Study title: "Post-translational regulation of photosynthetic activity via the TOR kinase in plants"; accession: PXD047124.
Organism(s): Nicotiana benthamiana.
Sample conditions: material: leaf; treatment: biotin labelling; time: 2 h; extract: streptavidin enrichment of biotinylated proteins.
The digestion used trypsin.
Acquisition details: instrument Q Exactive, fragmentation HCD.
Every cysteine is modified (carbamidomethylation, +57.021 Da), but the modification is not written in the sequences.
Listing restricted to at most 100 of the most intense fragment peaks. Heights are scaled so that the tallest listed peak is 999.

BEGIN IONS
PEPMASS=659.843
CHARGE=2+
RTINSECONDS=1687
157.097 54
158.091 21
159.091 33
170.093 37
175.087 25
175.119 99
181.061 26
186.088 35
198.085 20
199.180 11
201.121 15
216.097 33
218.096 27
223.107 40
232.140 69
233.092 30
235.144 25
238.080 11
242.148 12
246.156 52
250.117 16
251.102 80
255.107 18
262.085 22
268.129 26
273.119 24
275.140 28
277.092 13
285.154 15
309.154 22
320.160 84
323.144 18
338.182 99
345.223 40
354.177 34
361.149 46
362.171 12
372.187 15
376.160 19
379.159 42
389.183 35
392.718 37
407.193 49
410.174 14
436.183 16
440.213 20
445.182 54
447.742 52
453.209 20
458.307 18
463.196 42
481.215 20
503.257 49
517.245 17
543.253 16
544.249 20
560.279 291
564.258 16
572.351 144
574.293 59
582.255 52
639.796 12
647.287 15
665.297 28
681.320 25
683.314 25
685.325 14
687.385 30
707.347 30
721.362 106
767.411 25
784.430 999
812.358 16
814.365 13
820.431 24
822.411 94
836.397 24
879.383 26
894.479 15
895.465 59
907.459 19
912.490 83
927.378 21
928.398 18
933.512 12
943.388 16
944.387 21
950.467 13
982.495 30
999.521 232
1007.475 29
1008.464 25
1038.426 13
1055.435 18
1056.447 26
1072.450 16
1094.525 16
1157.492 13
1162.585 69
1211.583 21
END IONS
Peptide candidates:
1. GVYSQPDNLLGR 99%
Explained intensity: 55%
Residues the ladder does not order: G1-V2
Interpreted peaks: 175.12 [y1]; 232.14 [y2]; 345.22 [y3]; 458.31 [y4]; 572.35 [y5]; 687.39 [y6]; 784.43 [y7]; 392.72 [y7^2+]; 912.49 [y8]; 999.52 [y9]; 1162.59 [y10]; 157.10 [b2]; 320.16 [b3]; 407.19 [b4]; 158.09 [y1-NH3]; 767.41 [y7-NH3]; 894.48 [y8-H2O]; 895.47 [y8-NH3]; 447.74 [y8-H2O^2+]; 982.50 [y9-NH3]; 389.18 [b4-H2O]; 517.25 [b5-H2O]; 198.09 [internal SQ-H2O]; 216.10 [internal SQ]; 223.11 [internal YS-CO]; 233.09 [internal YS-H2O]; 251.10 [internal YS]; 361.15 [internal YSQ-H2O]; 379.16 [internal YSQ]; 440.21 [internal PDNL]